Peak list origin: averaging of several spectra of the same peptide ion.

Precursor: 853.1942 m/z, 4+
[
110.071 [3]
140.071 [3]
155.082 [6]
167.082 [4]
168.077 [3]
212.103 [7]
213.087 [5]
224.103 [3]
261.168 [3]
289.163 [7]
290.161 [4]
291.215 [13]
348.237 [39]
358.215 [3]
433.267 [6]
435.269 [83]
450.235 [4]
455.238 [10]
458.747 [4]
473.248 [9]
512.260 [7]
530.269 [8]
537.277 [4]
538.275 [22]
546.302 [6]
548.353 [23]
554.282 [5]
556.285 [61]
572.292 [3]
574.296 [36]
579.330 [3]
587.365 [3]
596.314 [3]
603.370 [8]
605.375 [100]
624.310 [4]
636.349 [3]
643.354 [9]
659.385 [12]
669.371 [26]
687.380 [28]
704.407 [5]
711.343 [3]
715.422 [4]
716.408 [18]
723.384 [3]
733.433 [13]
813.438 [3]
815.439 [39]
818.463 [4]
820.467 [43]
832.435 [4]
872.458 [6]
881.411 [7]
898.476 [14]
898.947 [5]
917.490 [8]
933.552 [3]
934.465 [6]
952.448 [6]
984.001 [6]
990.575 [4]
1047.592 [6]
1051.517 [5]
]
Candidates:
- (itraq4)-GSPSTLQTPGSSSGASLHAVGPNQGGLSQGLSGK(itraq4) - firm
Modified residues: an iTRAQ 4-plex tag on the N-terminus and an iTRAQ 4-plex tag on K34
Intensity explained: 79%
Cleavages seen: 18 of 33
Source protein: Parasitophorous vacuole membrane protein S16 (Pfs16, Q6ZMA7)
Location: 38-71
Taxon: Plasmodium falciparum
Peak labels:
| m/z | ion |
|---|---|
| 291.215 | y1 |
| 348.237 | y2 |
| 435.269 | y3 |
| 548.353 | y4 |
| 605.375 | y5 |
| 733.433 | y6 |
| 820.467 | y7 |
| 933.552 | y8 |
| 990.575 | y9 |
| 1047.592 | y10 |
| 289.163 | b2 |
| 473.248 | b4 |
| 574.296 | b5 |
| 687.380 | b6 |
| 815.439 | b7 |
| 898.947 | b18++ |
| 934.465 | b19++ |
| 984.001 | b20++ |
| 587.365 | y5-H2O |
| 715.422 | y6-H2O |
| 716.408 | y6-NH3 |
| 579.330 | y11-H2O++ |
| 636.349 | y12-H2O++ |
| 455.238 | b4-H2O |
| 556.285 | b5-H2O |
| 669.371 | b6-H2O |
| 898.476 | b8-H2O |
| 261.168 | a2 |
| 546.302 | a5 |
| 659.385 | a6 |
| 155.082 | int PG |
| 212.103 | int PN |
| 110.071 | immonium H |

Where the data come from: The sample comes from Plasmodium falciparum. Which fragmentation method? HCD.